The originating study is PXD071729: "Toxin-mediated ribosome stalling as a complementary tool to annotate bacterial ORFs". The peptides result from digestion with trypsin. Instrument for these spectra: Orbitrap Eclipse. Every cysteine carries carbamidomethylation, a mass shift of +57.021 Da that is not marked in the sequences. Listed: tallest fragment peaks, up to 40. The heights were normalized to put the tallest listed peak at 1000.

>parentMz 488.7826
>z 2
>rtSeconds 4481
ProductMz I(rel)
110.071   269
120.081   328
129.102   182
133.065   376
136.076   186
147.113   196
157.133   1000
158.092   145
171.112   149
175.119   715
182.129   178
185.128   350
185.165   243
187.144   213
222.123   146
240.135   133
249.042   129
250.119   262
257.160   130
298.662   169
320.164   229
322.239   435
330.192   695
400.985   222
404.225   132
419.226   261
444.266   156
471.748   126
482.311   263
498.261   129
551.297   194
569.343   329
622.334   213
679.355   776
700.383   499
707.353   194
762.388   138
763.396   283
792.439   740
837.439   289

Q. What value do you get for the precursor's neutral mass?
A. 975.551 Da, found by subtracting 1.00728 from the m/z and multiplying the difference by 2.

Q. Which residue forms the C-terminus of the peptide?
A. Arginine (R).

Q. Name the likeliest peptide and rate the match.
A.
1. AILGAFASAR (high)

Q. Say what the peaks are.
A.
175.12  y1
404.23  y4
551.30  y5
622.33  y6
679.36  y7
792.44  y8
185.13  b2
158.09  y1-NH3
444.27  y9-H2O++
157.13  a2
171.11  internal-LG
120.08  F immonium
Probable second peptide in the scan: LADAVSAHMSPPLR, 3+, precursor 488.93. Ions: y4 482.31, y5 569.34, y6 700.38, y7 837.44